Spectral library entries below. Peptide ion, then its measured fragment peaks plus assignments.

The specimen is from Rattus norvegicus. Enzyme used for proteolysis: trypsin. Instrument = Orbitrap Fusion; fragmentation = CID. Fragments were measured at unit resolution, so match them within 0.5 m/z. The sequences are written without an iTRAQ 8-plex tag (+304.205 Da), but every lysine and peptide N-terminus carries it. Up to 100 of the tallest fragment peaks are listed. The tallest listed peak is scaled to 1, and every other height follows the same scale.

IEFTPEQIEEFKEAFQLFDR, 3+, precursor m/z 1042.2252
418.36: 0.19 b1, 547.45: 0.18 b2, 548.48: 0.06 b2 13C, 550.46: 0.07 y4, 678.46: 0.06 y5,
694.51: 0.12 b3, 777.49: 0.11 b4-H2O or y16^3, 795.60: 0.18 b4, 796.54: 0.09 b4 13C, 803.01: 0.09 y10^2,
803.57: 0.06, 825.57: 0.12 y6, 826.50: 0.06 y6 13C, 867.58: 0.06 y11^2, 896.59: 0.18 y7,
897.59: 0.13 y7 13C, 938.60: 0.10, 939.51: 0.06, 998.60: 0.07, 999.66: 0.06,
1007.58: 0.10 y8-H2O, 1008.12: 0.08, 1021.64: 0.11 b6, 1022.67: 0.08 b6 13C, 1024.58: 0.11,
1025.02: 0.06, 1025.57: 0.34 y8, 1026.59: 0.10 y8 13C, 1027.67: 0.11, 1028.58: 0.07,
1029.08: 0.07, 1030.04: 0.10, 1030.61: 0.12, 1031.50: 0.09, 1115.17: 0.08 b13^2,
1115.68: 0.13, 1149.70: 0.09 b7, 1150.69: 0.10 b14^2, 1151.21: 0.08, 1165.77: 0.24 y16^2,
1166.23: 0.25, 1166.71: 0.15, 1167.18: 0.09, 1216.20: 0.08 y17^2, 1216.69: 0.13,
1217.18: 0.09, 1217.73: 0.07, 1262.77: 0.07 b8, 1288.25: 0.06 b16^2, 1288.77: 0.07,
1289.28: 0.07, 1289.77: 0.22 y18^2, 1290.23: 0.28, 1290.76: 0.15, 1291.21: 0.11,
1345.29: 0.14, 1345.76: 0.15, 1346.31: 0.12, 1346.78: 0.07, 1354.26: 0.32 y19^2,
1354.77: 0.45, 1355.28: 0.34, 1355.82: 0.23, 1356.32: 0.08, 1402.28: 0.09,
1402.87: 0.08, 1410.83: 0.51, 1411.31: 1.00, 1411.81: 0.72, 1412.31: 0.50,
1412.82: 0.20, 1418.83: 0.07, 1419.78: 0.07, 1451.84: 0.08, 1452.30: 0.13,
1452.80: 0.11, 1453.26: 0.13, 1453.79: 0.24, 1454.32: 0.33, 1454.78: 0.21,
1455.33: 0.18, 1455.86: 0.06, 1475.85: 0.18 b19^2, 1476.32: 0.29, 1476.83: 0.20,
1477.33: 0.12, 1477.86: 0.07, 1480.81: 0.06, 1481.86: 0.06, 1482.82: 0.07,
1483.34: 0.08, 1489.39: 0.09, 1489.88: 0.09, 1490.34: 0.07, 1491.30: 0.06,
1491.82: 0.09, 1492.34: 0.12, 1492.86: 0.10, 1493.35: 0.09, 1493.82: 0.07
ID confidence: 99%

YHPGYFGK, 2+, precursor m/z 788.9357
305.25: 0.24, 306.24: 0.04, 394.26: 0.29, 395.30: 1.00, 396.31: 0.07,
440.36: 0.06 a1, 453.30: 0.04, 468.30: 0.29 b1, 469.35: 0.06 b1 13C, 508.39: 0.05 y2,
546.27: 0.05, 555.30: 0.05, 571.29: 0.04, 577.33: 0.16 a2, 578.37: 0.04,
604.27: 0.05, 605.39: 0.64 b2, 606.29: 0.12 b2 13C, 628.49: 0.05, 631.37: 0.05,
632.34: 0.16, 633.44: 0.12, 653.43: 0.04, 654.35: 0.07, 655.43: 0.15 y3,
658.86: 0.05, 669.60: 0.04, 674.42: 0.05 a3, 679.91: 0.12, 680.41: 0.05,
680.97: 0.04, 684.49: 0.05 b3-H2O, 685.43: 0.08, 688.50: 0.04, 694.57: 0.07,
701.55: 0.06, 709.40: 0.05, 718.40: 0.04, 727.55: 0.06, 732.40: 0.12,
736.33: 0.05, 736.85: 0.07, 737.43: 0.04, 737.95: 0.05, 739.95: 0.05,
748.46: 0.05, 753.51: 0.05, 754.88: 0.07, 759.49: 0.06 b4, 760.31: 0.08,
761.42: 0.04, 766.30: 0.05, 767.87: 0.05, 768.53: 0.05, 768.87: 0.06,
770.13: 0.05, 770.47: 0.06, 771.44: 0.21, 772.43: 0.09, 772.91: 0.04,
778.81: 0.05, 779.38: 0.08, 779.94: 0.29 precursor-H2O^2, 780.48: 0.13, 780.97: 0.16,
781.59: 0.05, 830.97: 0.04, 834.57: 0.04, 838.67: 0.05, 846.88: 0.06,
853.64: 0.06, 871.84: 0.07, 873.57: 0.04, 875.54: 0.09 y5, 876.49: 0.05 y5 13C,
888.39: 0.04, 888.75: 0.06, 896.11: 0.05, 914.70: 0.05, 922.39: 0.05,
923.49: 0.06, 932.92: 0.04, 935.77: 0.05, 971.55: 0.07, 972.54: 0.73 y6,
973.56: 0.42 y6 13C, 974.58: 0.13, 1109.58: 0.19 y7, 1110.56: 0.17, 1110.89: 0.05,
1111.65: 0.09, 1127.58: 0.04, 1272.63: 0.37, 1273.69: 0.39, 1274.61: 0.09,
1358.67: 0.15, 1359.64: 0.14, 1360.76: 0.05, 1418.78: 0.05, 1434.86: 0.07
ID confidence: 95%

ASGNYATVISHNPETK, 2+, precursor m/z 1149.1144
376.30: 0.10 b1, 451.34: 0.17 y1, 552.37: 0.21 y2, 560.28: 0.07, 634.37: 0.16 b4,
760.43: 0.10 y4-H2O or b12^2, 760.87: 0.07, 769.48: 0.08 a5, 777.53: 0.08, 778.45: 1.00 y4,
779.47: 0.27, 797.42: 0.22 b5, 798.43: 0.07 b5 13C, 868.46: 0.22 b6, 869.54: 0.09 b6 13C,
875.48: 0.09 y5-NH3, 892.52: 0.52 y5, 893.52: 0.20 y5 13C, 898.44: 0.09, 915.58: 0.06,
951.47: 0.08 b7-H2O, 952.46: 0.10 b7-NH3, 961.55: 0.16 y15^2, 962.00: 0.09, 969.49: 0.24 b7,
970.63: 0.06 b7 13C, 1011.53: 0.08 y6-H2O, 1022.58: 0.07, 1029.59: 0.32 y6, 1030.55: 0.14 y6 13C,
1031.00: 0.16, 1031.52: 0.35, 1032.07: 0.09, 1039.16: 0.09, 1039.58: 0.08,
1040.04: 0.76, 1040.54: 0.92, 1041.02: 0.22, 1045.54: 0.07, 1050.56: 0.31 b8-H2O,
1051.55: 0.15, 1068.57: 0.47 b8, 1069.55: 0.31 b8 13C, 1098.63: 0.07 y7-H2O, 1099.88: 0.07,
1105.60: 0.07, 1112.59: 0.06, 1116.59: 0.86 y7, 1117.61: 0.38 y7 13C, 1118.10: 0.07,
1118.65: 0.14, 1122.57: 0.07, 1127.23: 0.10, 1127.63: 0.17, 1130.65: 0.14,
1131.11: 0.17, 1131.62: 0.36, 1132.14: 0.11, 1134.16: 0.06, 1134.58: 0.06,
1140.12: 0.23, 1140.59: 0.31 precursor-H2O^2, 1140.97: 0.07, 1181.64: 0.75 b9, 1182.66: 0.34 b9 13C,
1229.68: 0.50 y8, 1230.72: 0.28 y8 13C, 1250.71: 0.10 b10-H2O, 1268.66: 0.20 b10, 1269.71: 0.15 b10 13C,
1328.77: 0.16 y9, 1329.79: 0.09 y9 13C, 1377.73: 0.09 a11, 1387.73: 0.13 b11-H2O, 1388.77: 0.09 b11-H2O 13C,
1389.26: 0.09, 1405.75: 0.26 b11, 1406.77: 0.17 b11 13C, 1429.77: 0.17 y10, 1430.83: 0.17 y10 13C,
1500.85: 0.16 y11, 1501.85: 0.14 y11 13C, 1502.72: 0.07, 1519.78: 0.95 b12, 1520.35: 0.10,
1520.78: 0.70, 1521.81: 0.12, 1663.92: 0.08 y12, 1664.89: 0.07 y12 13C, 1745.87: 0.16 b14,
1746.92: 0.16 b14 13C, 1829.96: 0.09 b15-NH3, 1834.99: 0.07 y14, 1846.92: 0.08 b15, 1847.89: 0.07 b15 13C,
1921.90: 0.12 y15, 1922.91: 0.13 y15 13C, 1992.96: 0.45, 1993.92: 0.50, 1994.76: 0.11
ID confidence: 99%